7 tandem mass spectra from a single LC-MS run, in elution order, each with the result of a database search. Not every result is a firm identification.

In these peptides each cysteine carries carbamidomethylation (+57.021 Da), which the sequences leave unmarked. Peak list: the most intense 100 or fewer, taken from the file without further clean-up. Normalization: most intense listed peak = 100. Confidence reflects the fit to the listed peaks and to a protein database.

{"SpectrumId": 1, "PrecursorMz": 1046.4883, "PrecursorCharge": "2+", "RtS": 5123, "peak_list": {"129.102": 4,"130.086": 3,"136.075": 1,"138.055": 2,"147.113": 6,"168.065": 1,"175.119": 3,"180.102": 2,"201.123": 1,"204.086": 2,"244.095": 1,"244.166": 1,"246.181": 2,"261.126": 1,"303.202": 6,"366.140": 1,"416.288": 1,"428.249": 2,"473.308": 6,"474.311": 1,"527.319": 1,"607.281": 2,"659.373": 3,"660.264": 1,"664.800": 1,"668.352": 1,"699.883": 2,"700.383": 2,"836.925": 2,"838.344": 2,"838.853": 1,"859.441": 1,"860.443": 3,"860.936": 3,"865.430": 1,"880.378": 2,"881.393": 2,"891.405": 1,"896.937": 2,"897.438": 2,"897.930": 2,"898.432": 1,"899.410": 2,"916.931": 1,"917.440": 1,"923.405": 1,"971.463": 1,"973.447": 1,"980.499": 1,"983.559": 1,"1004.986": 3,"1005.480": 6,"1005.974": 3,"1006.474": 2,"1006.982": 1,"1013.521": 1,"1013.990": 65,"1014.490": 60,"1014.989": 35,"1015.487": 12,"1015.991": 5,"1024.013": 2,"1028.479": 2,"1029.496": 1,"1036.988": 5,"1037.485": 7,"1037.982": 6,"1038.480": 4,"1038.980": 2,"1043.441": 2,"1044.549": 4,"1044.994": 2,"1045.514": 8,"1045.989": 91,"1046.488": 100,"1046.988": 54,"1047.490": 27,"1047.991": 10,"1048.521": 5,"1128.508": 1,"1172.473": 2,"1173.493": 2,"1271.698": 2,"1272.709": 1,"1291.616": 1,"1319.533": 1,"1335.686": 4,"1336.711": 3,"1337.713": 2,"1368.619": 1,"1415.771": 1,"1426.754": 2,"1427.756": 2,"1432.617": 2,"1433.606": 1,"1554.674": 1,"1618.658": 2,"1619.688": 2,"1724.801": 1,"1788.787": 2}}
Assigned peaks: 147.113 is y1, 246.181 is y2, 303.202 is y3, 416.288 is y4, 473.308 is y5, 659.373 is y7, 1048.521 is y10, 607.281 is b5, 880.378 is b8, 1043.441 is b9, 1172.473 is b10, 1319.533 is b11, 660.264 is b11²⁺, 1432.617 is b12, 1618.658 is b14, 838.344 is b15²⁺, 1788.787 is b16, 923.405 is b17²⁺, 129.102 is y1-H2O, 130.086 is y1-NH3, 1554.674 is b14-CH4SO, 1013.990 is prec-CH4SO²⁺, 1036.988 is prec-H2O²⁺, 1045.989 is prec²⁺, 244.095 is GEG internal, 136.075 is imm Y, 474.311 is y5 isotope, 838.853 is b15²⁺ isotope, 1014.490 is prec-CH4SO²⁺ isotope, 1014.989 is prec-CH4SO²⁺ 2nd isotope, 1015.487 is prec-CH4SO²⁺ 3rd isotope, 1037.485 is prec-H2O²⁺ isotope, 1037.982 is prec-H2O²⁺ 2nd isotope, 1038.480 is prec-H2O²⁺ 3rd isotope, 1046.488 is prec²⁺ isotope, 1046.988 is prec²⁺ 2nd isotope, 1047.490 is prec²⁺ 3rd isotope
Sequence: RTGYESGEYEM[Oxidation]LGEGLGVK via the M+1 peak [0.99]
Monoisotopic mass: 2089.9626 Da | Stretches of unproven order: R1-E5, S6-E8, G13-E14

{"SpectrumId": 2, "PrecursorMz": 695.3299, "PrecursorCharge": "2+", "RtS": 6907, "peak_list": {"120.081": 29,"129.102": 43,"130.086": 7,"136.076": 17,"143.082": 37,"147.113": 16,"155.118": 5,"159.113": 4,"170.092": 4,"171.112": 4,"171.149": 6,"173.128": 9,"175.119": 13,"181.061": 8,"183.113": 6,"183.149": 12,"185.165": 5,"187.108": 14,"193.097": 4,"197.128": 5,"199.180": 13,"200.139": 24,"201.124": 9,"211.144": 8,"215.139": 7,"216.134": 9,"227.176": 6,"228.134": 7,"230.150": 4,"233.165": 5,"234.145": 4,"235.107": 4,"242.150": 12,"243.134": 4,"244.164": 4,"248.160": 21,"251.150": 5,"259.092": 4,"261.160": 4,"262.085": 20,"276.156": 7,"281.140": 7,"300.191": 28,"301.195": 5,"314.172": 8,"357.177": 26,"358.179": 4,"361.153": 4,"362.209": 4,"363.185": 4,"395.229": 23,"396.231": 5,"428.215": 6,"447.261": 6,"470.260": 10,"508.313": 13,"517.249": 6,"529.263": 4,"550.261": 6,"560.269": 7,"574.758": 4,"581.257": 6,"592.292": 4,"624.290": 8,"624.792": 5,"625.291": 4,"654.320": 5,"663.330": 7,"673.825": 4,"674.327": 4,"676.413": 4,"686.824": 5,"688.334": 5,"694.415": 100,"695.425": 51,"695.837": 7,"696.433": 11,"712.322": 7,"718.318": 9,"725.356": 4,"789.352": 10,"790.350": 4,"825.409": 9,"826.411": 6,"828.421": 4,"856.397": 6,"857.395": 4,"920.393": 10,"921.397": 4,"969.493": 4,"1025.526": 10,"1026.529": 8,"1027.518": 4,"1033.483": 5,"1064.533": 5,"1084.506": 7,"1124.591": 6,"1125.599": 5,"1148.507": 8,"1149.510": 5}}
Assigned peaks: 276.156 is y2, 363.185 is y3, 581.257 is y5, 718.318 is y6, 789.352 is y7, 920.393 is y8, 1033.483 is y9, 1148.507 is y10, 574.758 is y10²⁺, 624.290 is y11²⁺, 143.082 is b1, 242.150 is b2, 357.177 is b3, 470.260 is b4, 654.320 is y6-CH4SO, 725.356 is y7-CH4SO, 856.397 is y8-CH4SO, 1084.506 is y10-CH4SO, 592.292 is y11-CH4SO²⁺, 663.330 is prec-CH4SO²⁺, 358.179 is b3 isotope, 624.792 is y11²⁺ isotope, 625.291 is y11²⁺ 2nd isotope, 790.350 is y7 isotope, 857.395 is y8-CH4SO isotope, 921.397 is y8 isotope, 1149.510 is y10 isotope
Sequence: [Carbamyl]-VVDLMAHM[Oxidation]ASKE [0.90]
Monoisotopic mass: 1388.6428 Da | Precursor error: +1.7 ppm | Stretches of unproven order: M8-A9, K11-E12

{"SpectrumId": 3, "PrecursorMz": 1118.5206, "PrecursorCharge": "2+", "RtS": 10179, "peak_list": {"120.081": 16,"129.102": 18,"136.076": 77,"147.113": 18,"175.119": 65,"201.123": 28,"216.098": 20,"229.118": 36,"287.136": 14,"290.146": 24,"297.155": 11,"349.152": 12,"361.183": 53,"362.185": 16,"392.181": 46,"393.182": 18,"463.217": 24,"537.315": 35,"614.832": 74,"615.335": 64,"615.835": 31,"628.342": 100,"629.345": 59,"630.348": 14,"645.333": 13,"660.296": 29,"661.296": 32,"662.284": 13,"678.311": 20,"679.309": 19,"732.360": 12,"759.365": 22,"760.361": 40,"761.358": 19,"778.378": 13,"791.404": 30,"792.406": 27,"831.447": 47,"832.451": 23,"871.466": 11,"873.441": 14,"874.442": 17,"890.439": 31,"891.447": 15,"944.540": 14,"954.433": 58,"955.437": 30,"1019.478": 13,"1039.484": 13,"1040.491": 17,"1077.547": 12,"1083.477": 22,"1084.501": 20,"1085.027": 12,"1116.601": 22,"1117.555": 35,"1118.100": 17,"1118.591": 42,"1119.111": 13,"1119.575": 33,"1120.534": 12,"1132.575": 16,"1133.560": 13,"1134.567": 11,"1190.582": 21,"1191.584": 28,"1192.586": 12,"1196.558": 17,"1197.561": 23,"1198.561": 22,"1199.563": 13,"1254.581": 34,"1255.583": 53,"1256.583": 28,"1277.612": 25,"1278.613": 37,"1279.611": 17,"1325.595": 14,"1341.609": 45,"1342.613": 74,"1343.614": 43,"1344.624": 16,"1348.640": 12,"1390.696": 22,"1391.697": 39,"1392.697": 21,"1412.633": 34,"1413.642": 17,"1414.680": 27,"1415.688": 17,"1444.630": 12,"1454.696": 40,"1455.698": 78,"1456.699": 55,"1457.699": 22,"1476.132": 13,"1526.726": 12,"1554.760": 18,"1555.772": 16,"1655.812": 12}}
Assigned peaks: 175.119 is y1, 954.433 is y8, 1083.477 is y9, 1196.558 is y10, 1325.595 is y11, 1412.633 is y12, 890.439 is y8-CH4SO, 1019.478 is y9-CH4SO, 1348.640 is y12-CH4SO, 120.081 is imm F, 136.076 is imm Y, 891.447 is y8-CH4SO isotope, 955.437 is y8 isotope, 1197.561 is y10 isotope, 1198.561 is y10 2nd isotope, 1199.563 is y10 3rd isotope, 1413.642 is y12 isotope
Sequence: VNGEYFLSELEPATEYM[Oxidation]AR via the M+1 peak [0.75]; VN[Deamidated]GEYFLSELEPATEYM[Oxidation]AR [0.10]
A deamidated peptide is hard to tell from a heavier isotope of the unmodified one.

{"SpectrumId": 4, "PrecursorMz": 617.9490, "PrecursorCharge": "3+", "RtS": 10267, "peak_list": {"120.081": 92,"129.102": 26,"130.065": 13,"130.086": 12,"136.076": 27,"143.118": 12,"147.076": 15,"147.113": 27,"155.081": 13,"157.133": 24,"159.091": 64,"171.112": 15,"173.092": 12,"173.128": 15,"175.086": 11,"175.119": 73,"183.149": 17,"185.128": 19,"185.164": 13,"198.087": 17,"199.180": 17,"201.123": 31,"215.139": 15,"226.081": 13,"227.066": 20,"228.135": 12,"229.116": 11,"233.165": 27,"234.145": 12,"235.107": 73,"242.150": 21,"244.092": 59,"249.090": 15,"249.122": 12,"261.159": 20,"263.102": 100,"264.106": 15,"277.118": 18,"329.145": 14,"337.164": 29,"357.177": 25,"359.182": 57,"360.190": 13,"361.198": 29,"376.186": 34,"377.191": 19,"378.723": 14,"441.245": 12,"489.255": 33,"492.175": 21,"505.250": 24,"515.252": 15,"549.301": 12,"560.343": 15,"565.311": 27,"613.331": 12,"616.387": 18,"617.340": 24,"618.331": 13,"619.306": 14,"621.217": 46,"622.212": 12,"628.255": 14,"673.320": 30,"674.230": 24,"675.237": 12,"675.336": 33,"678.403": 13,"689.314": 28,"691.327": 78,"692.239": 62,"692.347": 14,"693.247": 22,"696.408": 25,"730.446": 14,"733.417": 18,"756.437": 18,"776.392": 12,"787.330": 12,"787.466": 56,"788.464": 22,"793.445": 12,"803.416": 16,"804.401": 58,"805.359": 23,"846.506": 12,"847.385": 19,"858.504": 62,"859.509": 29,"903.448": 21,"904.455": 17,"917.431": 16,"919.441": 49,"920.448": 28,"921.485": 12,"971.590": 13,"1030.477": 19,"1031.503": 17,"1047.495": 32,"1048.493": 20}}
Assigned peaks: 175.119 is y1, 361.198 is y2, 489.255 is y3, 691.327 is y4, 919.441 is y6, 1047.495 is y7, 249.090 is b2, 492.175 is b4, 621.217 is b5, 673.320 is y4-H2O, 1030.477 is y7-NH3, 515.252 is y7-H2O²⁺, 628.255 is b6-CH4SO, 787.330 is b7-H2O, 329.145 is QEA internal, 357.177 is IQD internal, 159.091 is imm W, 920.448 is y6 isotope, 1048.493 is y7 isotope
Sequence: M[Oxidation]TDQEAIQDLW[Oxidation]QWR [0.70]; none of these [0.30]

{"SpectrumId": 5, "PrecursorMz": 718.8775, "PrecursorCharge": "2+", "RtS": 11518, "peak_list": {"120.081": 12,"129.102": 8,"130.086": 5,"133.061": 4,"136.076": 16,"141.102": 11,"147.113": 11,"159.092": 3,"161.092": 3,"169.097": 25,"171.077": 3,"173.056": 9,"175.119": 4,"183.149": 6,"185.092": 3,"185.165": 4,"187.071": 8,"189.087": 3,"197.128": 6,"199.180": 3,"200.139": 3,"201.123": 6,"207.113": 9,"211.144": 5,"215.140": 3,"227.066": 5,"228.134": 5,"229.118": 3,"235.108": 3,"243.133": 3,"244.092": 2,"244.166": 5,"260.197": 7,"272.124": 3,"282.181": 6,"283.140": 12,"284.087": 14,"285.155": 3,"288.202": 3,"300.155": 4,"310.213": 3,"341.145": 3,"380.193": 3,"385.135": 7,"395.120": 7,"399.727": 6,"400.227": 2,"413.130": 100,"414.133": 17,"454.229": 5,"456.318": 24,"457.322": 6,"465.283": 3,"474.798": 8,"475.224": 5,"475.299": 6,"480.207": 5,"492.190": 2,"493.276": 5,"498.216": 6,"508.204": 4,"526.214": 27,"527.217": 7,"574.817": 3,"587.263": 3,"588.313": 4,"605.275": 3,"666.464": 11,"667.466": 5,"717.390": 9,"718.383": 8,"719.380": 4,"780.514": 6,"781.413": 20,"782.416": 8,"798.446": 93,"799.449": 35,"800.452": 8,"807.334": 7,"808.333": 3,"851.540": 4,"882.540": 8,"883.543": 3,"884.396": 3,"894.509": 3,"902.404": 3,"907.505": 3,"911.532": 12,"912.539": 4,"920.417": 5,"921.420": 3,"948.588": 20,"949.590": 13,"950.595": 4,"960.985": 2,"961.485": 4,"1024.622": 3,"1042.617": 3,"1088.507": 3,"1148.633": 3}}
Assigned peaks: 133.061 is y1, 475.224 is y4, 588.313 is y5, 798.446 is y7, 399.727 is y7²⁺, 911.532 is y8, 1024.622 is y9, 227.066 is b2, 284.087 is b3, 413.130 is b4, 526.214 is b5, 244.092 is y2-H2O, 781.413 is y7-NH3, 894.509 is y8-NH3, 395.120 is b4-H2O, 508.204 is b5-H2O, 385.135 is a4, 498.216 is a5, 183.149 is LP-CO internal, 187.071 is GE internal, 211.144 is LP internal, 215.140 is EL-CO internal, 243.133 is EL internal, 300.155 is GEL internal, 400.227 is y7²⁺ isotope, 414.133 is b4 isotope, 527.217 is b5 isotope, 782.416 is y7-NH3 isotope, 799.449 is y7 isotope, 800.452 is y7 2nd isotope, 912.539 is y8 isotope
Sequence: EN[Ammonia-loss]GELLPILRGEN [0.70]; none of these [0.30]

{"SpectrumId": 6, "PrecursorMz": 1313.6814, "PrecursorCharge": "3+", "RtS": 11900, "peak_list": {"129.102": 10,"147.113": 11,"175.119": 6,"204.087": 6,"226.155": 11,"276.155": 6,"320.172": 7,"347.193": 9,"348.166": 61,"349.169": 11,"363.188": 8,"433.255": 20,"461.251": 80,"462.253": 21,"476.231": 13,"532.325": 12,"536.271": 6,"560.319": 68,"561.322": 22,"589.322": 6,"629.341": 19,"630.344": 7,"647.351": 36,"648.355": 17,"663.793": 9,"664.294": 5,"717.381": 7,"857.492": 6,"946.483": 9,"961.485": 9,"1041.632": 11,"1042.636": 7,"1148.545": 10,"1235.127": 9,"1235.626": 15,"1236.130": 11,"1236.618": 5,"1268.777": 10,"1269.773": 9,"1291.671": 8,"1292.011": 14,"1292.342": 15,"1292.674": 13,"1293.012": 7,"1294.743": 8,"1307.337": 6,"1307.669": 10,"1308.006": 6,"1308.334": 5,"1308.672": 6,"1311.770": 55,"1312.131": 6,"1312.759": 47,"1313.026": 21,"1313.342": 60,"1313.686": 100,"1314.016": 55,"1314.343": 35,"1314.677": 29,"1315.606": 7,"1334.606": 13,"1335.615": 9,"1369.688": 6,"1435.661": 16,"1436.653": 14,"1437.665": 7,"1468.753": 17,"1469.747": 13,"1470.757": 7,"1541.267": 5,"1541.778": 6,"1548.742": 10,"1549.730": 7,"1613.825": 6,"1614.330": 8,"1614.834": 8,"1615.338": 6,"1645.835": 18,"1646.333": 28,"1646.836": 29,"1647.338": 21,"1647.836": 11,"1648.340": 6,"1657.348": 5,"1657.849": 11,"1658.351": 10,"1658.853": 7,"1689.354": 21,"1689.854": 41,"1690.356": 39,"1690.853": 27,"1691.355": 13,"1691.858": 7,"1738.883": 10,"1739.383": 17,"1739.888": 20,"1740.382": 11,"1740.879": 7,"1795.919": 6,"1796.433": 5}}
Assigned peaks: 147.113 is y1, 276.155 is y2, 347.193 is y3, 476.231 is y4, 589.322 is y5, 717.381 is y6, 946.483 is y8, 1148.545 is y10, 1334.606 is y12, 1435.661 is y13, 1548.742 is y14, 1235.127 is y22²⁺, 129.102 is y1-H2O, 348.166 is b3-NH3, 461.251 is b4-NH3, 560.319 is b5-NH3, 647.351 is b6-NH3, 857.492 is b8-NH3, 1307.337 is prec-H2O³⁺, 1313.342 is prec³⁺, 226.155 is PK internal, 349.169 is b3-NH3 isotope, 462.253 is b4-NH3 isotope, 561.322 is b5-NH3 isotope, 648.355 is b6-NH3 isotope, 1235.626 is y22²⁺ isotope, 1236.130 is y22²⁺ 2nd isotope, 1307.669 is prec-H2O³⁺ isotope, 1308.006 is prec-H2O³⁺ 2nd isotope, 1308.334 is prec-H2O³⁺ 3rd isotope, 1313.686 is prec³⁺ isotope, 1314.016 is prec³⁺ 2nd isotope, 1314.343 is prec³⁺ 3rd isotope, 1335.615 is y12 isotope, 1436.653 is y13 isotope, 1437.665 is y13 2nd isotope
Sequence: QVHLVSPLTTYMVPKPEEINLLTGESDTQQIEAEK via the M+1 peak [0.65]; Q[Deamidated]VHLVSPLTTYMVPKPEEINLLTGESDTQQIEAEK [0.30]
A deamidated peptide is hard to tell from a heavier isotope of the unmodified one.

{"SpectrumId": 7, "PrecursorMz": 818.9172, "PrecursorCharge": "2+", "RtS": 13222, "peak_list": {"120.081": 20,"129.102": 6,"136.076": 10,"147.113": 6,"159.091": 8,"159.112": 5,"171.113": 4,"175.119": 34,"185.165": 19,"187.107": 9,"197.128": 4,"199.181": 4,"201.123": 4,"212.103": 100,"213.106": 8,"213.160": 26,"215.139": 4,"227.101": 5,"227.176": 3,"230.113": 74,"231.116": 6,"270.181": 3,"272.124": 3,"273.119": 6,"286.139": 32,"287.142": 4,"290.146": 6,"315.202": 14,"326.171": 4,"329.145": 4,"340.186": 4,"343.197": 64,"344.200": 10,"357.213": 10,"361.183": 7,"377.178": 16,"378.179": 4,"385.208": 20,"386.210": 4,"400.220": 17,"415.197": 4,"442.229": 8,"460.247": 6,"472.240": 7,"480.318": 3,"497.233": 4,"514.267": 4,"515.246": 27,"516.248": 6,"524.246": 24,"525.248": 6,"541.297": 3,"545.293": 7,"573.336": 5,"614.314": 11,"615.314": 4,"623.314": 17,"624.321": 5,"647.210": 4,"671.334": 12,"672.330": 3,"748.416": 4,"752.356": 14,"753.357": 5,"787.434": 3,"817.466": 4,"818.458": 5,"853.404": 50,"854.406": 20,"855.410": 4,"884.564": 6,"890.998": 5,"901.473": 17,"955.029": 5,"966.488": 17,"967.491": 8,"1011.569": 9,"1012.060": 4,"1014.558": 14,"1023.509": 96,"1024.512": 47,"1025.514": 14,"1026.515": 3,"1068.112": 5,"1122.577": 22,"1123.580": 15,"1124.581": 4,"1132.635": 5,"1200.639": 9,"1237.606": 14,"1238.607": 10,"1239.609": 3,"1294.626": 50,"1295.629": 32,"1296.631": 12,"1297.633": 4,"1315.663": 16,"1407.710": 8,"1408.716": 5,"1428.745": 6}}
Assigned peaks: 175.119 is y1, 290.146 is y2, 377.178 is y3, 524.246 is y4, 623.314 is y5, 752.356 is y6, 853.404 is y7, 966.488 is y8, 1023.509 is y9, 1122.577 is y10, 1237.606 is y11, 1294.626 is y12, 1407.710 is y13, 230.113 is b2, 343.197 is b3, 400.220 is b4, 515.246 is b5, 614.314 is b6, 671.334 is b7, 273.119 is y2-NH3, 212.103 is b2-H2O, 497.233 is b5-H2O, 315.202 is a3, 171.113 is LG internal, 185.165 is VL-CO internal, 197.128 is IT-H2O internal, 213.160 is VL internal, 215.139 is IT internal, 270.181 is VLG internal, 272.124 is GDV internal, 286.139 is LGD internal, 329.145 is GDVG internal, 385.208 is VLGD internal, 120.081 is imm F, 213.106 is b2-H2O isotope, 231.116 is b2 isotope, 287.142 is LGD internal isotope, 344.200 is b3 isotope, 378.179 is y3 isotope, 386.210 is VLGD internal isotope, 516.248 is b5 isotope, 525.248 is y4 isotope, 615.314 is b6 isotope, 624.321 is y5 isotope, 753.357 is y6 isotope, 854.406 is y7 isotope, 855.410 is y7 2nd isotope, 967.491 is y8 isotope, 1024.512 is y9 isotope, 1025.514 is y9 2nd isotope, 1026.515 is y9 3rd isotope, 1123.580 is y10 isotope, 1124.581 is y10 2nd isotope, 1238.607 is y11 isotope, 1239.609 is y11 2nd isotope, 1295.629 is y12 isotope, 1296.631 is y12 2nd isotope, 1297.633 is y12 3rd isotope, 1408.716 is y13 isotope
Sequence: [Carbamyl]-SVLGDVGITEVFSDR [0.90]
Monoisotopic mass: 1635.8104 Da | Precursor error: +5.8 ppm | Stretches of unproven order: S1-V2

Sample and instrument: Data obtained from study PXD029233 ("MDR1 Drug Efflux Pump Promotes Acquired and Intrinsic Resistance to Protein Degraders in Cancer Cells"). The sample was prepared from Homo sapiens. Sample conditions: strain: SUM159; material: cancer cells; resistance: MZ1-resistant; extract: total proteome. Enzymatic digestion was performed using trypsin. The fragments were produced by HCD.